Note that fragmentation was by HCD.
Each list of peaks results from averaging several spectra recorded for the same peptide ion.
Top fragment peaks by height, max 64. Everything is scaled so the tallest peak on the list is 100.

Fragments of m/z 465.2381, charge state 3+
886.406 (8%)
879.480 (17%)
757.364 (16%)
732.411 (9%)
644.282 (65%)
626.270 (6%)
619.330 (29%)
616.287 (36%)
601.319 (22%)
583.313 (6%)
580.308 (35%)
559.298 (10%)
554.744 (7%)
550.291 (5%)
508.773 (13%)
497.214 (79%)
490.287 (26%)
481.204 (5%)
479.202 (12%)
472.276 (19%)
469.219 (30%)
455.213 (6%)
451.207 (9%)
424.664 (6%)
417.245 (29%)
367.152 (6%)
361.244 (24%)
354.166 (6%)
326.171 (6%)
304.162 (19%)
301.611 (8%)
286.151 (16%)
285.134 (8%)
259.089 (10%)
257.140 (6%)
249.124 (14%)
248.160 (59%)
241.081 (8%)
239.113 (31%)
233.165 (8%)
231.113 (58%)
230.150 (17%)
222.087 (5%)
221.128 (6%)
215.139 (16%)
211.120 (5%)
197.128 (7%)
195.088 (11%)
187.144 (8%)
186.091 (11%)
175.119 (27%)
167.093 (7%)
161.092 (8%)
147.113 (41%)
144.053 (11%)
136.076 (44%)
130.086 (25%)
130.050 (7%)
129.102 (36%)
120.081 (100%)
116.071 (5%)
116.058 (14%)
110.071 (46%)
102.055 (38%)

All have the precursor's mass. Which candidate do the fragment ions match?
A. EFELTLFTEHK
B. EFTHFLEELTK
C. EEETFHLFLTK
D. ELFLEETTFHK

Best fit: B

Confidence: 0.99
What each peak is: Imm-F 120.081, b4-H2O+ 497.214, b5-H2O+ 644.282, y2+ 248.160, Imm-H 110.071, y1+ 147.113, a1+ 102.055, y1-H2O+ 129.102, internal TH 239.113, y5+ 619.330, y4+ 490.287, y1-NH3+ 130.086, y3+ 361.244, y5-H2O+ 601.319, y4-H2O+ 472.276, y7+ 879.480, y2-H2O+ 230.150, internal LT 215.139, b6-H2O+ 757.364, a2+ 249.124, y8++ 508.773, y9++ 559.298, internal EE 259.089, y6+ 732.411, internal HF 285.134, internal EE-H2O 241.081, b7-H2O+ 886.406, internal LT-CO 187.144, internal LT-H2O 197.128, internal HF-CO 257.140, y9-H2O++ 550.291, internal TH-CO 211.120, y2-NH3++ 116.071